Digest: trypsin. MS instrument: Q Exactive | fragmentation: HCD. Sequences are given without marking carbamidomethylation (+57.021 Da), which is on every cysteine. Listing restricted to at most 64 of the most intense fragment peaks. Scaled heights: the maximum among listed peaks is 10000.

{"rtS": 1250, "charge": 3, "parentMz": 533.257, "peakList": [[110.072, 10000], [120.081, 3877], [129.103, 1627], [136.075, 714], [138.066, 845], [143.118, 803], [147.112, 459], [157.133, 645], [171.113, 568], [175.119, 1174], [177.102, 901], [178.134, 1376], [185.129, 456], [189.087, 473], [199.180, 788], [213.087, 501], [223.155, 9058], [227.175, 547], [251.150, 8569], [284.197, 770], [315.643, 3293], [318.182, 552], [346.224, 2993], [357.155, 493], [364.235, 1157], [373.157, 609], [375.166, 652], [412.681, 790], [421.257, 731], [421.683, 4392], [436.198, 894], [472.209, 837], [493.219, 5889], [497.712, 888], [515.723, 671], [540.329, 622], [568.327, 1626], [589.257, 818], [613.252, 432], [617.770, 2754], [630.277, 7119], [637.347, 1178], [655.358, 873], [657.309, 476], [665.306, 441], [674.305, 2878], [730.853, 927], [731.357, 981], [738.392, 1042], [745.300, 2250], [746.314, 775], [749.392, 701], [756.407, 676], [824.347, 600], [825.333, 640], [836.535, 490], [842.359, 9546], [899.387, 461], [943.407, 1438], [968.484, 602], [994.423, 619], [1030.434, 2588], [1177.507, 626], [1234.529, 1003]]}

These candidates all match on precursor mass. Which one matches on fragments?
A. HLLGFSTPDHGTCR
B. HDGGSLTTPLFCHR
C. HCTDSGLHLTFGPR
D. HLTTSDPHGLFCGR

HLLGFSTPDHGTCR, choice A.

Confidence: 99%
Assignments: 110.072 Imm-H; 120.081 Imm-F; 143.118 internal-LG-CO; 171.113 internal-LG; 175.119 y(1); 189.087 internal-ST; 199.180 internal-LL-CO; 213.087 internal-PD; 223.155 a(2); 227.175 internal-LL; 251.150 b(2); 284.197 internal-LLG; 315.643 y(5) 2+; 318.182 internal-LGF; 346.224 b(3)-H2O; 364.235 b(3); 373.157 y(6) 2+; 412.681 y(7)-H2O 2+; 421.257 b(4); 421.683 y(7) 2+; 436.198 y(3); 472.209 y(8) 2+; 493.219 y(4); 515.723 y(9) 2+; 540.329 a(5); 568.327 b(5); 589.257 y(10) 2+; 613.252 y(5)-NH3; 617.770 y(11) 2+; 630.277 y(5); 637.347 b(6)-H2O; 655.358 b(6); 665.306 y(12)-H2O 2+; 674.305 y(12) 2+; 730.853 y(13) 2+; 731.357 y(13) 2+ M+1; 738.392 b(7)-H2O; 745.300 y(6); 756.407 b(7); 824.347 y(7)-H2O; 825.333 y(7)-NH3; 842.359 y(7); 943.407 y(8); 968.484 b(9); 1030.434 y(9); 1177.507 y(10); 1234.529 y(11)